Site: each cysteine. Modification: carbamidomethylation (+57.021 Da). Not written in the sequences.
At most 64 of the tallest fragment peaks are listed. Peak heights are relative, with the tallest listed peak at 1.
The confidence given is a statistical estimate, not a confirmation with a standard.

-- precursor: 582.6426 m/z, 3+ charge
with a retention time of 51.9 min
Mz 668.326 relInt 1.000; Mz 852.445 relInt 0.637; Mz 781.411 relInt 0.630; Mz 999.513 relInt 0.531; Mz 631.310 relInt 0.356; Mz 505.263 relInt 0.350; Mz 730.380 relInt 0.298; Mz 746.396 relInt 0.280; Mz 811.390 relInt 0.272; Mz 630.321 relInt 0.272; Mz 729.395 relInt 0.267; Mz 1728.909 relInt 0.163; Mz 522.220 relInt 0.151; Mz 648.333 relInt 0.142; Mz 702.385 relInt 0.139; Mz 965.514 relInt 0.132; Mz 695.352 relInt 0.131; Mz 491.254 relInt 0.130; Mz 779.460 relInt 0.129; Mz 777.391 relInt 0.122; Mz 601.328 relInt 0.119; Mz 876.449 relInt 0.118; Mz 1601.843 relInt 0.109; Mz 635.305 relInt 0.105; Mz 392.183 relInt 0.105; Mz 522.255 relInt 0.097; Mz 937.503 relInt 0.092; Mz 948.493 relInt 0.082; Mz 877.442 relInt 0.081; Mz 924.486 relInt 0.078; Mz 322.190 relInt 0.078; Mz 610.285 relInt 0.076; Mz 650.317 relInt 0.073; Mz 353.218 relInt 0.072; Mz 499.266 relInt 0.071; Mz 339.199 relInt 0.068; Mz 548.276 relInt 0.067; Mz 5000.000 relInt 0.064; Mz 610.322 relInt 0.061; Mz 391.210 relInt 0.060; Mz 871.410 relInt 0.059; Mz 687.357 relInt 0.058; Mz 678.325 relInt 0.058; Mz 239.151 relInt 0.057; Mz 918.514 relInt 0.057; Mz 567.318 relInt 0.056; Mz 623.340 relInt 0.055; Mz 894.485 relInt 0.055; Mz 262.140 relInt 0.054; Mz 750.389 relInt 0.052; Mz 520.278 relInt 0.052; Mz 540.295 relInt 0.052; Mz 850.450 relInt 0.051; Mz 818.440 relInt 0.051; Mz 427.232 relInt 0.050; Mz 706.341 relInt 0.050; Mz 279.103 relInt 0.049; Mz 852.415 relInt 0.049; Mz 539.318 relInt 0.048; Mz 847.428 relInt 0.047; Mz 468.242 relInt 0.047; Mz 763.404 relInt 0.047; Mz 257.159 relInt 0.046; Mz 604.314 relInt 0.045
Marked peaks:
y2 +DK 262.140
y4 +DK 505.263
y5 +Y 668.326
y6 +L 781.411
y6²⁺ 391.210
y7 +A 852.445
y8 +F 999.513
b2 +QK 257.159
b5 +LDY 648.333
b7 +VF 894.485
b8 +A 965.514
y5-H2O 650.317
y6-H2O 763.404
y8-H2O²⁺ 491.254
b2-H2O 239.151
b3-NH3 353.218
b4-NH3 468.242
b5-H2O 630.321
b5-NH3 631.310
b6-H2O 729.395
b6-NH3 730.380
b7-H2O 876.449
b7-NH3 877.442
b8-NH3 948.493
internal-LDY 392.183
internal-KLDY 520.278
internal-YDKD 522.220
Candidate: QKLDYVFALYDKDK
Estimated confidence: confident
Other possibilities: -
Modifications: none
Chemical formula: C82H124N18O24
Precursor error: +1.4 ppm
Share of listed intensity explained: 65%
Bond coverage: 8 of 13
Residues whose order the peaks leave open: Q1-K2, L3-Y5, D11-K12, D13-K14

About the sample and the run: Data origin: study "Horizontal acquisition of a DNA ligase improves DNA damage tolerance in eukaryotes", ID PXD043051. Sample: Adineta vaga. Sample conditions: material: whole animal soluble protein extract. Cleaved with trypsin. Instrument for these spectra: timsTOF Pro.